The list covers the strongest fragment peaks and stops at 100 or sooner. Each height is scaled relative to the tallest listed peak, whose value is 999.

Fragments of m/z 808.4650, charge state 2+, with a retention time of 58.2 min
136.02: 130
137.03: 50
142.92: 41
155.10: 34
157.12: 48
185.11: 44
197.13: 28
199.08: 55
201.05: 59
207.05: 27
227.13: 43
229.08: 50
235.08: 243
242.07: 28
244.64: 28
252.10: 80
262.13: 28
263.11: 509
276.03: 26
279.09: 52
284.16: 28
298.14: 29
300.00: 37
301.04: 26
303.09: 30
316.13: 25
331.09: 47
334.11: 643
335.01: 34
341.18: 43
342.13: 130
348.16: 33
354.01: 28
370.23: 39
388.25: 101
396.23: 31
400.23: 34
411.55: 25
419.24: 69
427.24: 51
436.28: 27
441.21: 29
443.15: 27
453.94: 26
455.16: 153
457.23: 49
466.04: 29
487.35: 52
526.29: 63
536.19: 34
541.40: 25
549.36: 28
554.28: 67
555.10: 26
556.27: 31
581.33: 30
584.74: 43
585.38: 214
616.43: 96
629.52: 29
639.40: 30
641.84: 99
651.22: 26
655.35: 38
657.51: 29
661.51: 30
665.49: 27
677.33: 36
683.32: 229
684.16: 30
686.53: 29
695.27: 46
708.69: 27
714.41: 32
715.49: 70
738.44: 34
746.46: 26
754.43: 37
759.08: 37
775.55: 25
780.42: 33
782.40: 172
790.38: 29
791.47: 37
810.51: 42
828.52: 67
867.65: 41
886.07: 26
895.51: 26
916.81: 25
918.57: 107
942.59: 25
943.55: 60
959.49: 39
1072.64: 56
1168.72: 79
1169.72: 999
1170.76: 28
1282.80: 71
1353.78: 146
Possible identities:
- VYALPEDLVEVK[+8.0142]PK[+8.0142] [0.99]
Elemental formula: C63[13C]12H122N12[15N]4O22; Precursor mass error: -3.0 ppm; Source protein: Plastin-3 (PLS3, P13797); Protein positions: 600-613; Measured neutral mass: 1614.915 Da; Order not shown by the fragments: V1-Y2
Ions assigned:
136.02	immonium Y
155.10	y1
235.08	a2
252.10	y2
263.11	b2
316.13	b3-18
334.11	b3
370.23	y3-18
388.25	y3
419.24	a4
487.35	y4
526.29	b5-18
585.38	y10(2+)
616.43	y5
641.84	y11(2+)
655.35	b6-18
683.32	b12(2+)
715.49	y6
810.51	y7-18
828.52	y7
943.55	y8
1072.64	y9
1169.72	y10
1170.76	y10 13C
1282.80	y11
1353.78	y12

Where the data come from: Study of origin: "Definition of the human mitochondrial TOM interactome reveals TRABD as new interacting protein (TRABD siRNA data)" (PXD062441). The origin of the sample is Homo sapiens. Recorded for this sample: strain: HEK293 Flp-In T-REx; material: whole cell lysate; medium: SILAC DMEM high glucose with 10% dialyzed FBS; time: 72 h after siRNA transfection; silac mix: TRABD siRNA versus non-targeting siRNA. Digestion protease: trypsin. Note that the data were acquired on Orbitrap Ascend with HCD fragmentation. Low-resolution MS/MS; allow 0.5 m/z on fragment masses.